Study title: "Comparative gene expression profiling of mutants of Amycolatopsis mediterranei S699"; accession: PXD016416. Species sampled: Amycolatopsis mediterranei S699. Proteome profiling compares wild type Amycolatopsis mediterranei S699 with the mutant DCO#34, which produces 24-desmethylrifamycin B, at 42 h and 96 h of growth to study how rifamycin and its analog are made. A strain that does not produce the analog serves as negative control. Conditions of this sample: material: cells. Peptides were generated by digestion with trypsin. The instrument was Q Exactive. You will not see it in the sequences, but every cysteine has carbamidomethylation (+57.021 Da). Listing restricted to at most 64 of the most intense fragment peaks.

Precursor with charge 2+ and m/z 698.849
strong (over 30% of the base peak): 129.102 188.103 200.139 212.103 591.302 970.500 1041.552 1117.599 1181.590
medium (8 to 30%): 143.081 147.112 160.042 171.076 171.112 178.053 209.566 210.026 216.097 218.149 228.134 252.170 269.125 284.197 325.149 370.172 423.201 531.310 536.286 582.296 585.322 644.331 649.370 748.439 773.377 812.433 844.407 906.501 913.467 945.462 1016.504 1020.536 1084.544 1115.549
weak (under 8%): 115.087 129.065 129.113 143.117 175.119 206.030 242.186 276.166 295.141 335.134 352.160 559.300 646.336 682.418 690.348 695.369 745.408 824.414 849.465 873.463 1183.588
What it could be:
#1 NTPNGTYIIM[Oxidation]TR (99%)
Modified residues: oxidation on M10
Intensity explained: 39%
Bond coverage: 9 of 11
Source protein: Ykud domain-containing protein (RAM_02320, A0A9R0NQX6)
Location: 280-291
Taxon: Amycolatopsis mediterranei
Precursor neutral mass: 1395.683 Da
Fragment assignments:
m/z 591.302: y10++
m/z 188.103: a2
m/z 1181.590: y10
m/z 970.500: y8
m/z 1117.599: y10-CH4SO
m/z 649.370: y5
m/z 812.433: y6
m/z 536.286: y4
m/z 216.097: b2
m/z 1084.544: y9
m/z 582.296: y10-H2O++
m/z 906.501: y8-CH4SO
m/z 748.439: y6-CH4SO
m/z 423.201: y3
m/z 269.125: int. PNG
m/z 370.172: int. TPNG
m/z 276.166: y2
m/z 559.300: y10-CH4SO++
m/z 175.119: y1
m/z 295.141: b3-H2O
m/z 129.113: immonium R